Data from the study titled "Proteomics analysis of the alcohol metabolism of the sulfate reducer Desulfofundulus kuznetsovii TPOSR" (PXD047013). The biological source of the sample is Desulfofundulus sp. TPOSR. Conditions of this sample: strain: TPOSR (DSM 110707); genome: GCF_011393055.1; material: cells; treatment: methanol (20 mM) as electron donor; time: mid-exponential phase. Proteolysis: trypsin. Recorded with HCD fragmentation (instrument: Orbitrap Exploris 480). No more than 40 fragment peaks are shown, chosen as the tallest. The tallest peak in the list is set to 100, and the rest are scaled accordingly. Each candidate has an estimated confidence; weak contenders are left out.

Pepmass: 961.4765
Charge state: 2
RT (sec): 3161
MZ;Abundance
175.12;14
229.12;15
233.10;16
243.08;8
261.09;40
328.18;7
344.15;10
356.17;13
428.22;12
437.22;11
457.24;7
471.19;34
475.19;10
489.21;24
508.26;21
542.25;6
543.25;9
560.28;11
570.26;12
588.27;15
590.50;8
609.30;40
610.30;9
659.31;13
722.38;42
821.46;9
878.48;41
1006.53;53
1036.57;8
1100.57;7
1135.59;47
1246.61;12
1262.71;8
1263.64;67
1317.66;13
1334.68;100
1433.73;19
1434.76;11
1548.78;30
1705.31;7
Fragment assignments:
  175.12 y1
  437.22 y3
  508.26 y4
  609.30 y5
  722.38 y6
  821.46 y7
  878.48 y8
  1006.53 y9
  1135.59 y10
  1263.64 y11
  1334.68 y12
  1548.78 y14
  261.09 b2
  489.21 b4
  588.27 b5
  659.31 b6
  1246.61 y11-NH3
  1317.66 y12-NH3
  243.08 b2-H2O
  356.17 b3-H2O
  471.19 b4-H2O
  570.26 b5-H2O
  233.10 a2
  560.28 a5
  229.12 internal ID
  428.22 internal VAQE
Putative peptide: EMIDVAQEQGVITAFDR, probability 0.99
Modifications: none
Chemical formula: C82H132N22O29S
Calculated mass: 1920.9251 Da
Bonds covered: 14 of 16
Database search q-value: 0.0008
Source protein: Carbon monoxide dehydrogenase (SAMN02745219_00981, A0A1M6DNC7)
Position in protein: 36-52
Neutral mass: 1920.938 Da